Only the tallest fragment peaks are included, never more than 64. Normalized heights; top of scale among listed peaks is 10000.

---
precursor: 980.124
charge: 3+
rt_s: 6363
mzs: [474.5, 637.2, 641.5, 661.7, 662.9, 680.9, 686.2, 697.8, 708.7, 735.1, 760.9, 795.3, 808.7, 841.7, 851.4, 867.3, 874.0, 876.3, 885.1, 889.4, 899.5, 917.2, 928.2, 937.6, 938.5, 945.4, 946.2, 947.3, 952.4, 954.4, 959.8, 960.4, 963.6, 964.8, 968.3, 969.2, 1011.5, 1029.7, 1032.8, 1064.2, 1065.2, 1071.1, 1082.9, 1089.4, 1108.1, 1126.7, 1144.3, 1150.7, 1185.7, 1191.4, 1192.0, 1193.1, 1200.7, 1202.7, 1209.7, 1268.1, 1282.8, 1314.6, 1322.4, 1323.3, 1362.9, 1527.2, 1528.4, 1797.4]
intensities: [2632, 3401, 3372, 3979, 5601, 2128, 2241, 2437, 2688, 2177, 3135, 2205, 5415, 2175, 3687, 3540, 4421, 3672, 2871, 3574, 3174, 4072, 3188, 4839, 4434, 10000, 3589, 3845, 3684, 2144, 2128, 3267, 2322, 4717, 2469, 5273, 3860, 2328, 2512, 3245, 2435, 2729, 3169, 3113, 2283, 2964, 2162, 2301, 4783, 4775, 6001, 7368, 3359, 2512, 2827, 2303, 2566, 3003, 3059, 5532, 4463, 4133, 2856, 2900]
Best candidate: (tmt)-EADTDDHQGTLGFEEFC(cam)AFYK(tmt)
Estimated probability: 0.99
PTMs: a TMT 6/10/11-plex tag on the N-terminus, carbamidomethylation on C17 and a TMT 6/10/11-plex tag on K21; Formula: C125[13C]8H190N28[15N]2O43S; Theoretical neutral mass: 2937.3533 Da; Share of listed intensity explained: 31%; Bond coverage: 10 of 20; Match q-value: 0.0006; Protein: 1-phosphatidylinositol 4,5-bisphosphate phosphodiesterase eta-2 (Plch2, A2AP18); Location: 290-310; Protein's organism: Mus musculus; Stretches of unproven order: E1-D5, G9-F13, C17-A18, Y20-K21
Explained peaks:
661.7: y8^2
686.2: y3
697.8: b11-H2O^2
735.1: b12^2 or y9^2
760.9: b5
808.7: b13^2
876.3: b6
899.5: y13^2
917.2: y5
937.6: b15^2
954.4: y14-H2O^2
963.6: y14^2
1011.5: b16^2
1064.2: y6
1065.2: y6+i
1089.4: y16^2
1126.7: b18^2
1193.1: y7
1200.7: b19^2
1322.4: y8

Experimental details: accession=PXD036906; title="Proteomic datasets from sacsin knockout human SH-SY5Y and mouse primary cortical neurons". The sample is from Mus musculus. Digestion: trypsin. Frag. method: CID. Fragment m/z values are accurate only to about 0.5.